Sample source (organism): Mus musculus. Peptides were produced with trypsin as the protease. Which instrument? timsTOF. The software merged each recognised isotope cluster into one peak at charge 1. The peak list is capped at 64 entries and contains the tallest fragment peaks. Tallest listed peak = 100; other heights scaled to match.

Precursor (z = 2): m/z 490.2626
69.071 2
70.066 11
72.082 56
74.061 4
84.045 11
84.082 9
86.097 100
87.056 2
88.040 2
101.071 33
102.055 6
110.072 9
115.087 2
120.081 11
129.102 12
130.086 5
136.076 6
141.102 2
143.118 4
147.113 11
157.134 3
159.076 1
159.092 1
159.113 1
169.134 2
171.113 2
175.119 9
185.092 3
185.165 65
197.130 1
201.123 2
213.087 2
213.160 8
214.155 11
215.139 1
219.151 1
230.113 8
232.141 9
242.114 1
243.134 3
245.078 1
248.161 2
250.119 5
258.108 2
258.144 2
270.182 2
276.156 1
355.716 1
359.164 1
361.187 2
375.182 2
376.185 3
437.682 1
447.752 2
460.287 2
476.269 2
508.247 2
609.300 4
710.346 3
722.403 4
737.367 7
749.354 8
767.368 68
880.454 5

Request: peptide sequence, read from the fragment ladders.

The precursor ion at m/z 490.2626 carries charge 2+, so its neutral mass is 978.511 Da.

y ions, from the C-terminus, starting at water plus a proton (19.018):
y1 175.119: +156.101 = R
y2 232.141: +57.022 = G
y3 361.187: +129.046 = E
y4 508.247: +147.060 = F
y5 609.300: +101.053 = T
y6 710.346: +101.046 = T
y7 767.368: +57.022 = G
y8 880.454: +113.086 = L/I
Subtracting the last y ion from MH+: 99.06 = V

Reading the b ions from the N-terminus, with a proton (1.007) as the start:
b2 213.160: +212.153 = a gap consistent with L/I + V
b3 270.182: +57.022 = G

Matched peptide: VIGTTFEGR. Calculated mass: 978.513 Da. Telling L from I takes more than these masses.

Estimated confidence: secure, 99%
Peak labels: immonium L/I (86.097), y7 (767.368), a2 (185.165), immonium V (72.082), immonium F (120.081), immonium E-H2O (84.045), y1 (175.119), y2 (232.141), b2 (213.160), y7-H2O (749.354), immonium E (102.055), y8 (880.454), immonium T (74.061), y5 (609.300), int IG-CO (143.118), y6 (710.346), int IG (171.113), y4 (508.247), y7-H2O^2+ (375.182), y3 (361.187), b3 (270.182), int GT (159.076)